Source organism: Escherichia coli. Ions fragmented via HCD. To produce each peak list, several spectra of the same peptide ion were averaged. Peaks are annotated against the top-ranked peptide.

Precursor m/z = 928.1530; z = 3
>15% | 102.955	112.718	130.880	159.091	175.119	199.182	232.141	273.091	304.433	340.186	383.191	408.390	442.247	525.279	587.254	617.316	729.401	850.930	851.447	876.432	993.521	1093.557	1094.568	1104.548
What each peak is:
imm. W 159.091
y1 175.119
internal PGLD 383.191
b4 442.247
y6 729.401
y15++ 850.930
y7 876.432
y9 1104.548
Hits: {"IAAWLTPDTIPGLDTLDLM(ox)QAQQVR": "fairly confident, 90%"}
Mods: oxidation on M19
Elemental formula: C123H200N32O39S
Theoretical neutral mass: 2781.4371 Da
Intensity explained: 31%
Cleavages seen: 6 of 24
Species: Escherichia coli
Order not fixed by the main ion series: I1-W4, L5-I10, P11-L16, D17-L18, Q20-V24